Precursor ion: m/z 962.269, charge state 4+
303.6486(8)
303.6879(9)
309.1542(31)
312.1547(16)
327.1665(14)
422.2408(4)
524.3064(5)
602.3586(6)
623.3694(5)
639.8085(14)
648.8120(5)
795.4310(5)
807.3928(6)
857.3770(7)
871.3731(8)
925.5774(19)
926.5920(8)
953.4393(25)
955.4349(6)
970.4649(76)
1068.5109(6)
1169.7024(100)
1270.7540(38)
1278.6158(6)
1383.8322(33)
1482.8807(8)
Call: YPVNYGYIPQTLSGDGDPVDVLVITPFPLLAGSIVR (prob. 0.60); something else (prob. 0.40)
Peak identities: {"y(11)": 1169.7024, "b(8)": 970.4649, "y(12)": 1270.7540, "y(13)": 1383.8322, "int(PQT-H2O)": 309.1542, "b(8)-NH3": 953.4393, "y(9)": 925.5774, "int(DPV)": 312.1547, "int(PQT)": 327.1665, "y(14)": 1482.8807, "b(7)": 857.3770, "y(6)": 602.3586, "b(11)-H2O": 1278.6158, "int(PVDVLV)": 623.3694, "int(PVDVL)": 524.3064}

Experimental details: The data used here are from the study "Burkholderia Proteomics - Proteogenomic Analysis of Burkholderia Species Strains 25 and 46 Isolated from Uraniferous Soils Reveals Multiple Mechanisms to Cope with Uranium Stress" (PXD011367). The sample is from Burkholderia sp. H5.7(2011). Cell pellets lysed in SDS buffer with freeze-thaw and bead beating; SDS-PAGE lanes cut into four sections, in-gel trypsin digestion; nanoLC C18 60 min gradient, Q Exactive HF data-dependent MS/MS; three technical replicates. Sample details: strain: SRS-46; genome: SAMN08567954; material: cells; treatment: uranyl nitrate; dose: 1000 µM uranium; time: 1 day; medium: 4 M medium with 0.04% yeast extract. Proteolytic enzyme: trypsin.